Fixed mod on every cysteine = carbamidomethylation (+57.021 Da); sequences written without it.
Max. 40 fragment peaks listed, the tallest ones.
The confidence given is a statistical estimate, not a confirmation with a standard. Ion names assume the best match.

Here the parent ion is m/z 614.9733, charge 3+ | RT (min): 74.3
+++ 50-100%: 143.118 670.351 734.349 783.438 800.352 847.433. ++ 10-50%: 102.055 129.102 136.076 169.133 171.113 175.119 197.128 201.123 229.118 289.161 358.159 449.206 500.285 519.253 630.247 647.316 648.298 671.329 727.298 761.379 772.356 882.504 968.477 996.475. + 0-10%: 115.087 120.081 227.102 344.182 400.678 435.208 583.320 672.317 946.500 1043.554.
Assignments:
y3 344.182
y4 500.285
y5 647.316
y6 734.349
y7 847.433
y8 946.500
y9 1043.554
b2 171.113
b7 800.352
b7++ 400.678
b8++ 449.206
b9 996.475
b12++ 672.317
y2-H2O 229.118
y5-CH4SO 583.320
y6-CH4SO 670.351
y7-CH4SO 783.438
y8-CH4SO 882.504
a2 143.118
a7 772.356
a9 968.477
internal PV-CO 169.133
internal PV 197.128
internal LS 201.123
internal EP 227.102
immonium E 102.055
Sequence: GIDRDNEPVLSM(+15.99)RPLD (prob. 99%)
Theoretical neutral mass: 1841.8942 Da
Mass error: +2.1 ppm
Share of listed intensity explained: 77%
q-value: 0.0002

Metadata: Derived from Chlorella vulgaris. Proteins were subjected to digestion with trypsin. For these measurements the instrument was Q Exactive and fragmentation was done by HCD.